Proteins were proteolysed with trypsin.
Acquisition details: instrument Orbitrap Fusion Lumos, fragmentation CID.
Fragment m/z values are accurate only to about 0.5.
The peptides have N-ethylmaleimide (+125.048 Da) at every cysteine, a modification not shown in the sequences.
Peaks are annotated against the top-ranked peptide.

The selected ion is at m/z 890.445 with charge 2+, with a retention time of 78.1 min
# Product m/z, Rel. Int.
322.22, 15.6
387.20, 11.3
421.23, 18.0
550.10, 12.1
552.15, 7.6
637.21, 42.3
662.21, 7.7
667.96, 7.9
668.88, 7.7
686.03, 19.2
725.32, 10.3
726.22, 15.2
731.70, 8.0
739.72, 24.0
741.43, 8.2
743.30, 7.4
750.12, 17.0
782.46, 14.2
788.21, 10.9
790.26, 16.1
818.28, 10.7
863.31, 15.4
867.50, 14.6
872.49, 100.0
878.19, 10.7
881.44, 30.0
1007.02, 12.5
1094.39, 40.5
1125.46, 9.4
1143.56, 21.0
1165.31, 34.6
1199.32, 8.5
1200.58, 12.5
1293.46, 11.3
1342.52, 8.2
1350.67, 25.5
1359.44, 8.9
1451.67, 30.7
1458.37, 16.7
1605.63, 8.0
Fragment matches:
y2	322.22
y3	421.23
y4	550.10
y5	637.21
b7-H2O	667.96
b7	686.03
y13²⁺	726.22
y6	750.12
y7	878.19
precursor-H2O²⁺	881.44
y9	1094.39
b11-H2O	1125.46
b11	1143.56
y10	1165.31
y11	1293.46
b13-NH3	1342.52
y12	1350.67
b13	1359.44
y13	1451.67
b14	1458.37
b15	1605.63
Sequences that fit:
1) NTITGQASEQLSEVFR [99%]
Mods: none; Intensity explained: 57%; Cleavages seen: 12 of 15; Observed mass: 1778.875 Da; Order taken from the database: N1-I3, S8-E9